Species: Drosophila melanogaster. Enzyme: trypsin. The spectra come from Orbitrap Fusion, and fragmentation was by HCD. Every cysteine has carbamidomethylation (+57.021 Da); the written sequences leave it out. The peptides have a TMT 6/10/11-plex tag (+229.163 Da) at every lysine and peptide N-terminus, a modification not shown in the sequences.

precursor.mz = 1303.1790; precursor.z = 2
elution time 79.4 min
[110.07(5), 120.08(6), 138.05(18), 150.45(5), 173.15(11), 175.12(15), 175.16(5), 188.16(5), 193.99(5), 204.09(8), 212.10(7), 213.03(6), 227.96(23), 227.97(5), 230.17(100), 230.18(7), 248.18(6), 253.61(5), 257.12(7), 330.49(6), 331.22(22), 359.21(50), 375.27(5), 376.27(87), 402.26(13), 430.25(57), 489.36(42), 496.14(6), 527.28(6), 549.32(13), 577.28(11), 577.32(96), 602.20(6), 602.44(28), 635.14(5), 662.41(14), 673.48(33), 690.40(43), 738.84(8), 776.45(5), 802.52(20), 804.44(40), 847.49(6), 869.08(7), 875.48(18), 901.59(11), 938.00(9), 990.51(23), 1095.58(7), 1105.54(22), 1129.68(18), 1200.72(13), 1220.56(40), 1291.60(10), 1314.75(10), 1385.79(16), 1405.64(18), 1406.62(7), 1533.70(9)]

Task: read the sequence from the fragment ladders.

Precursor (2+) at m/z 1303.1790: neutral mass 2604.343 Da.

y ions in order from the C-terminus, measured from water plus a proton (19.018):
y1 376.27: +357.25 = K(+229.16)
y2 489.36: +113.09 = L/I
y3 602.44: +113.08 = L/I
y4 673.48: +71.04 = A
y5 802.52: +129.04 = E
y6 901.59: +99.07 = V
y? 1129.68: +228.09 = a gap that fits M + P, or N + N (order open)
y? 1200.72: +71.04 = A
y? 1314.75: +114.03 = N
y? 1385.79: +71.04 = A
The gap from the last y ion to the whole peptide (MH+) is 1219.56, which corresponds to a gap, not read here

The b-ion series, read from the N-terminus, with a start of 1.007 (one proton):
b1 359.21: +358.20 = E with the terminal +229.16
b2 430.25: +71.04 = A
b3 577.32: +147.07 = F
b4 690.40: +113.08 = L/I
b5 804.44: +114.04 = N
b6 875.48: +71.04 = A
b7 990.51: +115.03 = D
b8 1105.54: +115.03 = D
b9 1220.56: +115.02 = D
b10 1291.60: +71.04 = A
b11 1405.64: +114.04 = N
b? 1533.70: +128.06 = a gap that fits Q, or A + G (order open)

Between the cleavages of b 1533.70 and y 1129.68, by the precursor mass: 57.02 = G
Between the cleavages of b 1533.70 and y 901.59, by the precursor mass: 171.07 = a gap that fits G + N (order open)

That gives EAFLNADDDANAG(171.07 Da)VEALLK; these steps do not settle the rest. I and L are not distinguished.

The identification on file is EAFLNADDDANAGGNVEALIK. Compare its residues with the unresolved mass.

171.07 = GN (calculated 171.064)
Whole peptide: calculated 2604.344 Da, measured 2604.343.

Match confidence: 99%
Interpreted peaks:
m/z 230.17: whole tag
m/z 577.32: b(3)
m/z 376.27: y(1)
m/z 430.25: b(2)
m/z 359.21: b(1)
m/z 690.40: b(4)
m/z 489.36: y(2)
m/z 1220.56: b(9)
m/z 804.44: b(5)
m/z 673.48: y(4)
m/z 602.44: y(3)
m/z 990.51: b(7)
m/z 1105.54: b(8)
m/z 331.22: a(1)
m/z 802.52: y(5)
m/z 1405.64: b(11)
m/z 875.48: b(6)
m/z 1129.68: y(9)
m/z 1385.79: y(12)
m/z 662.41: a(4)
m/z 549.32: a(3)
m/z 1200.72: y(10)
m/z 402.26: a(2)
m/z 901.59: y(6)
m/z 1314.75: y(11)
m/z 1291.60: b(10)
m/z 1533.70: b(13)
m/z 257.12: int(ANA)
m/z 847.49: a(6)
m/z 120.08: imm(F)
m/z 776.45: a(5)